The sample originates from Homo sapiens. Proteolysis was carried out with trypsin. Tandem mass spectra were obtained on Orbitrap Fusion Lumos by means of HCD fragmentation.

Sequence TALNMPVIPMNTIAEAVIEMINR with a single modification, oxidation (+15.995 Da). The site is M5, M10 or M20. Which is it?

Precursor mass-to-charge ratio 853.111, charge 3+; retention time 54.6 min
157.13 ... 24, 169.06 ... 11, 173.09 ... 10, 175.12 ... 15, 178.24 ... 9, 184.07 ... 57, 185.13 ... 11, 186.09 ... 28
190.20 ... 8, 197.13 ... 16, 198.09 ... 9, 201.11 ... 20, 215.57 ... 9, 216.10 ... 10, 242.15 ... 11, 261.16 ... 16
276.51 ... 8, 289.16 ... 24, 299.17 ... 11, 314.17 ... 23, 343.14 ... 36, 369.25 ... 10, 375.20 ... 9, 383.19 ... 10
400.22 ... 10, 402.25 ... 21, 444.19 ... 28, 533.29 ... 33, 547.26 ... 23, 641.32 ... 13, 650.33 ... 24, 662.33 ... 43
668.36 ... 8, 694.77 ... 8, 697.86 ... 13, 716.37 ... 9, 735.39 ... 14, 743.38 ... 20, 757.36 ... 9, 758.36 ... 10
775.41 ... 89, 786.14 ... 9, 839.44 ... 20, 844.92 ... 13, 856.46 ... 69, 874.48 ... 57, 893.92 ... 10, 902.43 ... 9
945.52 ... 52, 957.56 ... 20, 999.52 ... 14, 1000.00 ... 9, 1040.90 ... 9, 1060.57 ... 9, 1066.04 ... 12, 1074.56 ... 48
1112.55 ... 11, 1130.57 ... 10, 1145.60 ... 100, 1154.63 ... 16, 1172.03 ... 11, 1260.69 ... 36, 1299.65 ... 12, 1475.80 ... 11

Take b_5 at 547.26 and b_7 at 743.38: this evidence fits M5 and not M10. The observation of y_6 at 775.41, b_8 at 856.46 and y_10 at 1145.60 is consistent with M5 and inconsistent with M20. Site assignment: M5 (TALNM(+15.99)PVIPMNTIAEAVIEMINR).

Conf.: very high, 99%
Explained peaks:
157.13	int(AL-CO)
173.09	b_2
175.12	y_1
185.13	int(AL)
197.13	int(PV)
198.09	int(NT-H2O)
216.10	int(NT)
289.16	y_2
299.17	int(ALN)
314.17	int(IAE)
343.14	int(PMN)
383.19	b_4-NH3
400.22	b_4
402.25	y_3
444.19	int(PMNT)
533.29	y_4
547.26	b_5
662.33	y_5
743.38	b_7
775.41	y_6
839.44	b_8-NH3
856.46	b_8
874.48	y_7
945.52	y_8
1074.56	y_9
1145.60	y_10
1299.65	b_12